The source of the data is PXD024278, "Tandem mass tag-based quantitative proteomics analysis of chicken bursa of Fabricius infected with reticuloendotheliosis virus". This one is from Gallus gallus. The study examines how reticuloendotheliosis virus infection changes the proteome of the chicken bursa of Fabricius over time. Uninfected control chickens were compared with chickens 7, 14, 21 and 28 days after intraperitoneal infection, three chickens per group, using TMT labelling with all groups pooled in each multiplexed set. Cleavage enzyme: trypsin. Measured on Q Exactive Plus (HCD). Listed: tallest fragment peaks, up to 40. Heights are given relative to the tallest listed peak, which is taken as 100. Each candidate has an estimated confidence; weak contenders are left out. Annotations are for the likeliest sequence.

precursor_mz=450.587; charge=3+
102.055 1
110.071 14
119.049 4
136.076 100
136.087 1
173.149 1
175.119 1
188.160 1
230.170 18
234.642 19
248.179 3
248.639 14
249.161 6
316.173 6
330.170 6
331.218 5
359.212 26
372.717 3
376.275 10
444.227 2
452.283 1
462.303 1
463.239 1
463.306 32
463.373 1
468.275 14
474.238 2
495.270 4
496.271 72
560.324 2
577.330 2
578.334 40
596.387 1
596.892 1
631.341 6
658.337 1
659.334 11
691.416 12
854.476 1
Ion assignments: 376.275 (y1 +K[+229.1629]); 463.306 (y2 +S); 578.334 (y3 +D); 691.416 (y4 +I); 854.476 (y5 +Y); 359.212 (b1 +[+229.1629]-E); 496.271 (b2 +H); 248.639 (b2++); 659.334 (b3 +Y); 330.170 (b3++); 444.227 (b5++ +ID); 560.324 (y3-H2O); 331.218 (a1); 468.275 (a2); 631.341 (a3); 102.055 (immonium E); 110.071 (immonium H); 136.076 (immonium Y); 230.170 (cleaved tag)
Possible identities:
* [+229.1629]-EHYIDSK[+229.1629] | 0.99
Chemical formula: C55[13C]8H98N12[15N]2O18
Matched intensity: 86%
Bonds covered: 6 of 6
Protein's organism: Gallus gallus
Neutral mass: 1348.739 Da
Order not shown by the fragments: none